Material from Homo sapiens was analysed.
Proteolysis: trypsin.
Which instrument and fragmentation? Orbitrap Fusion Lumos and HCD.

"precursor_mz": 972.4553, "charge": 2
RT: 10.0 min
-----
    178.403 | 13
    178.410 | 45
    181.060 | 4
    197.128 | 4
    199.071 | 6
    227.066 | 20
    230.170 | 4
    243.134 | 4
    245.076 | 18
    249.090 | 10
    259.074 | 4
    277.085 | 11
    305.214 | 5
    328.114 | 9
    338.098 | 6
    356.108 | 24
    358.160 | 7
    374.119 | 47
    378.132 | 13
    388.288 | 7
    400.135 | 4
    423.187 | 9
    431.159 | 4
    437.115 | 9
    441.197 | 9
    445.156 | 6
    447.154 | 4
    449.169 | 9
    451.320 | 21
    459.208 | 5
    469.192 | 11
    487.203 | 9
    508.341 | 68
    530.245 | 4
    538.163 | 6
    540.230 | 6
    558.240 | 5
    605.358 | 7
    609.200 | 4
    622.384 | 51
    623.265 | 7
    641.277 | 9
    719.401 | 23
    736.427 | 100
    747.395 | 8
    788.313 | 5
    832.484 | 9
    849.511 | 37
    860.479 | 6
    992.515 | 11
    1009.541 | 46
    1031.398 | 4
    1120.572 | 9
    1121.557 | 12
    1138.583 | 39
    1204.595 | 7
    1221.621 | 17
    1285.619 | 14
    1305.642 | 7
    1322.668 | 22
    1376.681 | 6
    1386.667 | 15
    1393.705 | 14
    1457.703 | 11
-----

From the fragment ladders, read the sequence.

A precursor at m/z 972.4553 with charge 2+ means a neutral mass of 1942.896 Da.

The y ions, taken from the C-terminus, build up from water plus a proton (19.018):
y1 451.320: +432.302 = K(+304.21)
y2 508.341: +57.021 = G
y3 622.384: +114.043 = N
y4 736.427: +114.043 = N
y5 849.511: +113.084 = L/I
y6 1009.541: +160.030 = C(+57.02)
y7 1138.583: +129.042 = E
y8 1285.619: +147.036 = M(+15.99)
y9 1386.667: +101.048 = T
y10 1457.703: +71.036 = A
Beyond the last y ion, up to the whole peptide (MH+): 486.20 = a gap that this step does not resolve

Start at 1.007 (a proton) and follow the b series from the N-terminus:
b2 245.076: +244.069 = a gap that fits D + E, or M(+15.99) + P (order open)
b3 374.119: +129.043 = E
b4 487.203: +113.084 = L/I
b5 558.240: +71.037 = A

The steps fix <244.069>ELATM[+15.9949]EC[+57.0215]LNNGK[+304.2071], where a mass stands for residues that they leave open. Read L as L or I.

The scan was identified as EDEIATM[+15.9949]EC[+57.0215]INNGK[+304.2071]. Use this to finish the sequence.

Gap 244.069 -> ED (244.070)
Whole peptide: calculated 1942.894 Da, measured 1942.896.

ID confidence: 99%
Fragment annotation: y4 = 736.427, y2 = 508.341, y3 = 622.384, b3 = 374.119, y6 = 1009.541, y7 = 1138.583, y5 = 849.511, b3-18 = 356.108, y4-17 = 719.401, y9-64 = 1322.668, y1 = 451.320, b2-18 = 227.066, b2 = 245.076, y8-64 = 1221.621, y9 = 1386.667, y10-64 = 1393.705, y8 = 1285.619, int. TM[+15.9949]E = 378.132, y7-17 = 1121.557, y6-17 = 992.515, int. M[+15.9949]E = 277.085, y10 = 1457.703, b4-18 = 469.192, int. TM[+15.9949] = 249.090, b6-18 = 641.277, int. M[+15.9949]EC[+57.0215] = 437.115, y7-18 = 1120.572, int. ATM[+15.9949]E = 449.169, b4 = 487.203, y5-17 = 832.484, int. DEI = 358.160, y3-17 = 605.358, int. TM[+15.9949]EC[+57.0215] = 538.163, b5-18 = 540.230, a4 = 459.208, b5 = 558.240, b7-18 = 788.313, cleaved tag = 305.214, int. M[+15.9949]E-18 = 259.074, b9-64 = 1031.398, a5 = 530.245, int. EI = 243.134